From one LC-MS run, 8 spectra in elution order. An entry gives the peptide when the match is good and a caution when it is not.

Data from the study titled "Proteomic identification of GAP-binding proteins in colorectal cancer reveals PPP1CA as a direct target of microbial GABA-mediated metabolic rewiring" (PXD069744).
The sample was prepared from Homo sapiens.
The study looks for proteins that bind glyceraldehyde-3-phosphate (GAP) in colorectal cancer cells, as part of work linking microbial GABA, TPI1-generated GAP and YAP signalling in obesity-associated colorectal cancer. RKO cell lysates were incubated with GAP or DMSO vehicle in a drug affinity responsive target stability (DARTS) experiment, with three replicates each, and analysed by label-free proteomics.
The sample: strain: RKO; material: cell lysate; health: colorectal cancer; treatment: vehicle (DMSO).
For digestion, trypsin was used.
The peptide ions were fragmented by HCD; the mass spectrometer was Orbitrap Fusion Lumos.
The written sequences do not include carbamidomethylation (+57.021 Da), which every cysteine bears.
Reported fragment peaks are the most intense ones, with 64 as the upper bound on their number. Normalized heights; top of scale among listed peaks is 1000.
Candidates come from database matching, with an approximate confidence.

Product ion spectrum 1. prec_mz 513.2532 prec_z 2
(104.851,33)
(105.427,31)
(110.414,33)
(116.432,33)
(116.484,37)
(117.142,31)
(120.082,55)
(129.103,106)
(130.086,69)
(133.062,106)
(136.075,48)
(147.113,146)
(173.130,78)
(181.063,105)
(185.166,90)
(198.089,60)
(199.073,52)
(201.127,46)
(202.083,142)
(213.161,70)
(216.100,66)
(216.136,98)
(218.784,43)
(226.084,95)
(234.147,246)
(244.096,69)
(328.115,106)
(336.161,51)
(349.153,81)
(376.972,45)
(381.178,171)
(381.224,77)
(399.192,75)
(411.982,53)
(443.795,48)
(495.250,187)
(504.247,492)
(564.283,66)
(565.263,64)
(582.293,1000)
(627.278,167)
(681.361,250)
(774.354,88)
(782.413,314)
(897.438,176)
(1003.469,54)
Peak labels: 147.113 y1 +K, 234.147 y2 +S, 582.293 y5 +SNF, 681.361 y6 +V, 782.413 y7 +T, 897.438 y8 +D, 244.096 b2 +QD, 129.103 y1-H2O, 130.086 y1-NH3, 216.136 y2-H2O, 564.283 y5-H2O, 565.263 y5-NH3, 226.084 b2-H2O, 328.115 b3-NH3, 627.278 b6-H2O, 774.354 b7-H2O, 216.100 a2, 504.247 precursor-H2O^2, 202.083 int SN, 349.153 int SNF, 120.082 immonium F
ID: QDTVSNFSK (0.99)

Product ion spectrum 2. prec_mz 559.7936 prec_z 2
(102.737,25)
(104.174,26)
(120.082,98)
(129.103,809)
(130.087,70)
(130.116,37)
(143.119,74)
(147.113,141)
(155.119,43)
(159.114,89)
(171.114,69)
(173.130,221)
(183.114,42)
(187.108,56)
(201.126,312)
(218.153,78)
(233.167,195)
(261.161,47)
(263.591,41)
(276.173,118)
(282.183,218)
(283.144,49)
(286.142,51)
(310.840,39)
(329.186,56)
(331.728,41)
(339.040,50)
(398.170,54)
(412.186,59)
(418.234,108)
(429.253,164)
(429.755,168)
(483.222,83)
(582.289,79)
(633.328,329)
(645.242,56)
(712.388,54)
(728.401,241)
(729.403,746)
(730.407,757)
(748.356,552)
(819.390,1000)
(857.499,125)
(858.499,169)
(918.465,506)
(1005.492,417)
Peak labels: 147.113 y1 +K, 218.153 y2 +A, 418.234 y4 +AE, 633.328 y6 +SQ, 748.356 y7 +D, 819.390 y8 +A, 918.465 y9 +V, 1005.492 y10 +S, 201.126 b2 +LS, 129.103 y1-H2O, 130.087 y1-NH3, 329.186 y3-H2O, 183.114 b2-H2O, 282.183 b3-H2O, 173.130 a2, 143.119 int VA-CO, 159.114 int SV-CO, 171.114 int VA, 187.108 int SV, 286.142 int VAD
ID: LSVADSQAEAK (0.99)

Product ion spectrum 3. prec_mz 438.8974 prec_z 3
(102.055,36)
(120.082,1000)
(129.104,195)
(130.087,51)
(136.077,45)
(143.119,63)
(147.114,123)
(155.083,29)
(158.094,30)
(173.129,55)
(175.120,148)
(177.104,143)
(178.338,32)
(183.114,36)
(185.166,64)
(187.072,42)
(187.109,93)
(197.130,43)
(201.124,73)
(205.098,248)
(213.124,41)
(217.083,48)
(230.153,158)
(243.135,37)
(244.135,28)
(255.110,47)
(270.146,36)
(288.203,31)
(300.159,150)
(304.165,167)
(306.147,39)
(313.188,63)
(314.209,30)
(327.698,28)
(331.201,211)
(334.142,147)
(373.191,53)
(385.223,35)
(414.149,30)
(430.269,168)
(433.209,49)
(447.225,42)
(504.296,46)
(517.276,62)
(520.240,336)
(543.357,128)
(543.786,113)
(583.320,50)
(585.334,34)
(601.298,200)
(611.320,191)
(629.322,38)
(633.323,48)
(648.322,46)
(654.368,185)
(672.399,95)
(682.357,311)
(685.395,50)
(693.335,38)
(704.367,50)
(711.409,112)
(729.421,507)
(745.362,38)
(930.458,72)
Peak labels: 175.120 y1 +R, 304.165 y2 +E, 433.209 y3 +E, 520.240 y4 +S, 633.323 y5 +I, 704.367 y6 +A, 930.458 y8 +PE, 543.786 y9^2 +R, 601.298 y10^2 +D, 385.223 b3 +IDR, 611.320 b5 +PE, 682.357 b6 +A, 158.094 y1-NH3, 201.124 a2, 583.320 a5, 102.055 immonium E
ID: IDRPEAISEER (0.99)

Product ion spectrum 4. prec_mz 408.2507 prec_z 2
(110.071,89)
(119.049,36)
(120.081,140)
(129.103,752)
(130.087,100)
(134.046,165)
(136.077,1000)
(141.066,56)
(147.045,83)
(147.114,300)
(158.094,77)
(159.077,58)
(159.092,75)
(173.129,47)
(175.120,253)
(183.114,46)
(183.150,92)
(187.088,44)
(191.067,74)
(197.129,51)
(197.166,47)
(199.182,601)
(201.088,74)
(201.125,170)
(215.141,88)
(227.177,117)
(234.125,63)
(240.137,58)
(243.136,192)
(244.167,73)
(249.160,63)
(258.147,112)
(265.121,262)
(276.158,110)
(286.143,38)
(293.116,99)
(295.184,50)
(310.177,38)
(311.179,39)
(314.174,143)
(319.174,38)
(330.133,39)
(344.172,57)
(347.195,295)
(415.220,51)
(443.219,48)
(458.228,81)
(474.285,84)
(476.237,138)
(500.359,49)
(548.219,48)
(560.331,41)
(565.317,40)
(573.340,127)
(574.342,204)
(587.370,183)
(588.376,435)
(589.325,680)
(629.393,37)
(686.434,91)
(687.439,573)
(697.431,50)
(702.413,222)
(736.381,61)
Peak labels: 147.114 y1 +K, 276.158 y2 +E, 347.195 y3 +A, 476.237 y4 +E, 589.325 y5 +L, 702.413 y6 +L, 227.177 b2 +LL, 129.103 y1-H2O, 130.087 y1-NH3, 258.147 y2-H2O, 458.228 y4-H2O, 199.182 a2, 314.174 int LEA, 330.133 int EAE, 443.219 int LEAE
ID: LLLEAEK (0.95)

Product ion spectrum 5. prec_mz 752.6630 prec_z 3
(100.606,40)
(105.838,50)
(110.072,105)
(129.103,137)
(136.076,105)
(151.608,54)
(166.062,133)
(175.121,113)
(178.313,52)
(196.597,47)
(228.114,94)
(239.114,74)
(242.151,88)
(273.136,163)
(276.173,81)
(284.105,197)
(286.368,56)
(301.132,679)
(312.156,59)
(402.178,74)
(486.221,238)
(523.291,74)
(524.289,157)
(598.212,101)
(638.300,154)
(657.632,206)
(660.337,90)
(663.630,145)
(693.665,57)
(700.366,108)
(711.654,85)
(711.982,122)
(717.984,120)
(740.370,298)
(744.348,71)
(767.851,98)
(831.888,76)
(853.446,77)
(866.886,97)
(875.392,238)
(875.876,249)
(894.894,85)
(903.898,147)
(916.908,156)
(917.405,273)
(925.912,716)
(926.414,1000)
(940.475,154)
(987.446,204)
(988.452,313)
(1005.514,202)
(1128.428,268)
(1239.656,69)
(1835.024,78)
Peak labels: no ion series assigned
ID: unidentified

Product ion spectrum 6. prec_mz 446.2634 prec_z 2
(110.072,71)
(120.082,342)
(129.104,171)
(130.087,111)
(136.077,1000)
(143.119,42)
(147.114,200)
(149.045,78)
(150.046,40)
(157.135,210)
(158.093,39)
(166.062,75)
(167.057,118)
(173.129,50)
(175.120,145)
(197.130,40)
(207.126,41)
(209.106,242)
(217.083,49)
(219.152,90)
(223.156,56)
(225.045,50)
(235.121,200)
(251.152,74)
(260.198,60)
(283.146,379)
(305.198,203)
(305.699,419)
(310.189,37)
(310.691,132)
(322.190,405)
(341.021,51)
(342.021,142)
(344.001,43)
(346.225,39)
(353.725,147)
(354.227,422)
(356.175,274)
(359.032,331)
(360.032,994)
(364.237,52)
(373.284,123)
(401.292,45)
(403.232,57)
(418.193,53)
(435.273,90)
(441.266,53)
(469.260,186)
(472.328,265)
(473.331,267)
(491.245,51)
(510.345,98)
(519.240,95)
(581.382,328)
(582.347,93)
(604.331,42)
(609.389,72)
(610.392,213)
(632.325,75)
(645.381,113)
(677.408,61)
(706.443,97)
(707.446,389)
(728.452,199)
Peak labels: 147.114 y1 +K, 260.198 y2 +I, 373.284 y3 +I, 510.345 y4 +H, 581.382 y5 +A, 728.452 y6 +F, 519.240 b4, 632.325 b5 +I, 129.104 y1-H2O, 130.087 y1-NH3, 283.146 a2, 491.245 a4, 604.331 a5, 322.190 int AHI, 356.175 int FAH, 364.237 int HII, 435.273 int AHII, 469.260 int FAHI, 110.072 immonium H, 120.082 immonium F, 136.077 immonium Y
ID: YFAHIIK (0.99)

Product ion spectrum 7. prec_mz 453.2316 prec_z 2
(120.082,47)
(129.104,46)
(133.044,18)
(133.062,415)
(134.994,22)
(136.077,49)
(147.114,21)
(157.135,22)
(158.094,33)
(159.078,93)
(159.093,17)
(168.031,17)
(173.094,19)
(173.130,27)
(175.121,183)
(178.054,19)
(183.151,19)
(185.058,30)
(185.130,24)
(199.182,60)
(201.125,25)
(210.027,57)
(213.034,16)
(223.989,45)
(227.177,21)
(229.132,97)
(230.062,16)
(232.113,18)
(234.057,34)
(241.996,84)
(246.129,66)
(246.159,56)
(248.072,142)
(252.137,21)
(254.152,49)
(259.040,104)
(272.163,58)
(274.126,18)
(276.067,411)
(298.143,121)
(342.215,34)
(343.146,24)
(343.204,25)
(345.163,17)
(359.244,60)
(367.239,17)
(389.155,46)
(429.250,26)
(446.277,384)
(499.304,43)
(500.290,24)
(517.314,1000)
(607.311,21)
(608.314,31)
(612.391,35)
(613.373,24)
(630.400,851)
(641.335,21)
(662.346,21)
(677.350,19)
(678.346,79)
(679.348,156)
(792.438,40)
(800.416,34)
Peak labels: 175.121 y1 +R, 246.159 y2 +A, 359.244 y3 +I, 446.277 y4 +S, 517.314 y5 +A, 630.400 y6 +L, 276.067 b2 +DC, 389.155 b3 +L, 158.094 y1-NH3, 229.132 y2-NH3, 342.215 y3-NH3, 429.250 y4-NH3, 499.304 y5-H2O, 500.290 y5-NH3, 612.391 y6-H2O, 613.373 y6-NH3, 248.072 a2, 157.135 int LA-CO, 159.078 int AS, 173.130 int SI-CO, 185.130 int LA, 201.125 int SI, 246.129 int CL-CO, 254.152 int LAS-H2O, 272.163 int LAS, 274.126 int CL, 345.163 int CLA, 133.044 immonium C(cam)
ID: DCLASIAR (0.99)

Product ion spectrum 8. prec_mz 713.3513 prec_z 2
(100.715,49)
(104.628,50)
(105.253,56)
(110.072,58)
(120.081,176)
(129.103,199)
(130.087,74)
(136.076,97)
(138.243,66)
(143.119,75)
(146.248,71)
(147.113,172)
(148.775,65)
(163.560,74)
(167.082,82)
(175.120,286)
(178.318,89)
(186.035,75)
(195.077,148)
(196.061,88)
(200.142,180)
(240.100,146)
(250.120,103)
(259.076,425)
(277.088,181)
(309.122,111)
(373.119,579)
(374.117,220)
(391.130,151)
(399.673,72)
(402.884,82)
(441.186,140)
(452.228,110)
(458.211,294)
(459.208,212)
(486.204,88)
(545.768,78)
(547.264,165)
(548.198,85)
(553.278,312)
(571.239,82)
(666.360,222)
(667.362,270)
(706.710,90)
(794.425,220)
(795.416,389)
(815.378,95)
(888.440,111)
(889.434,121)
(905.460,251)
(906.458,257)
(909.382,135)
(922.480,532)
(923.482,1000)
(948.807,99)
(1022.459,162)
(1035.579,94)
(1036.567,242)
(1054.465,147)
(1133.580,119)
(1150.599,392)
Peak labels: 175.120 y1 +R, 452.228 y3 +NY, 553.278 y4 +T, 666.360 y5 +L, 794.425 y6 +Q, 922.480 y7 +Q, 1035.579 y8 +I, 277.088 b2 +EM(+15.99), 391.130 b3 +N, 905.460 y7-NH3, 259.076 b2-H2O, 373.119 b3-H2O, 486.204 b4-H2O, 136.076 immonium Y, 906.458 y7-NH3 isotope
ID: EM(+15.99)NIQQLTNYR (0.99)